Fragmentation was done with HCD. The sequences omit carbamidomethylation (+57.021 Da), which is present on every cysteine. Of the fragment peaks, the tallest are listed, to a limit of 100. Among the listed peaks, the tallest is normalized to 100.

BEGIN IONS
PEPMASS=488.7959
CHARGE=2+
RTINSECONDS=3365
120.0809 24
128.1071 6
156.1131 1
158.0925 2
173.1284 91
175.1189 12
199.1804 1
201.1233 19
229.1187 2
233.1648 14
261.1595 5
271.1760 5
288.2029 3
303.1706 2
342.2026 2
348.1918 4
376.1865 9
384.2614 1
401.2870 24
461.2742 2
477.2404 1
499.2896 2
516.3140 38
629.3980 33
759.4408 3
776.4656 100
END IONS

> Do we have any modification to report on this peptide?
Modifications to report: none.

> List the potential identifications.
SIFLDILR (prob. 99%)

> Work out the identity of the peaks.
ion	m/z
y1+	175.1189
y2+	288.2029
y3+	401.2870
y4+	516.3140
y5+	629.3980
y6+	776.4656
b2+	201.1233
b3+	348.1918
b4+	461.2742
y1-NH3+	158.0925
y2-NH3+	271.1760
y3-NH3+	384.2614
y4-NH3+	499.2896
y6-NH3+	759.4408
a2+	173.1284
int(LD)	229.1187
int(IF-CO)	233.1648
int(IF)	261.1595
int(LDI)	342.2026
int(FLD)	376.1865
F immonium	120.0809

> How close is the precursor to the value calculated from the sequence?
We calculate m/z 488.7949, so the error is +2.0 ppm.

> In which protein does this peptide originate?
N-terminal EF-hand calcium-binding protein 1 (NECAB1, Q8N987), residues 29 to 36.

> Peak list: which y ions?
y1, y2, y3, y4, y5 and y6.